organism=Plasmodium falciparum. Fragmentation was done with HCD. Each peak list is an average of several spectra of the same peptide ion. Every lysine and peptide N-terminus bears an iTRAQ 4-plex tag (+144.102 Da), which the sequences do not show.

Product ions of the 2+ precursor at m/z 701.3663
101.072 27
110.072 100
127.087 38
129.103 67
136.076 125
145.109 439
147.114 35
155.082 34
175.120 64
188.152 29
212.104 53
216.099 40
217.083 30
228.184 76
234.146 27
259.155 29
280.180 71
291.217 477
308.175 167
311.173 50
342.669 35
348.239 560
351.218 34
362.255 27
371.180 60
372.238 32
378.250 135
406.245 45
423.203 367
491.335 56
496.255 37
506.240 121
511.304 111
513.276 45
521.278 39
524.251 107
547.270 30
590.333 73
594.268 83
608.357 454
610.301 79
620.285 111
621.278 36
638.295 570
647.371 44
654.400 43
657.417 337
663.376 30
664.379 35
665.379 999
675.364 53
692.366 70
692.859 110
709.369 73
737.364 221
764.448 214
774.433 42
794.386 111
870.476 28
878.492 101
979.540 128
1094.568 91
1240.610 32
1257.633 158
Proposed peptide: YDTNVGPYGK (0.99)
Mods: only the fixed ones
Chemical formula: C58[13C]6H96N14[15N]2O19
Cleavages seen: 9 of 9
Source protein: Multidrug resistance protein 1 (PF3D7_0523000, Q7K6A5)
Residues: 1301-1310
Organism: Plasmodium falciparum
Fragment matches: 665.379 -> y5+, 638.295 -> b4+, 348.239 -> y2+, 291.217 -> y1+, 608.357 -> y4+, 145.109 -> cleaved tag, 423.203 -> b2+, 737.364 -> b5+, 764.448 -> y6+, 308.175 -> b1+, 979.540 -> y8+, 136.076 -> imm Y, 506.240 -> b3-H2O+, 511.304 -> y3+, 620.285 -> b4-H2O+, 794.386 -> b6+, 692.859 -> parent-NH3++, 524.251 -> b3+, 878.492 -> y7+, 1094.568 -> y9+, 610.301 -> a4+, 709.369 -> a5+, 280.180 -> a1+, 692.366 -> parent-H2O++, 216.099 -> int TN, 127.087 -> int GP-CO, 496.255 -> a3+, 621.278 -> b4-H2O+ 13C, 155.082 -> int GP, 217.083 -> int DT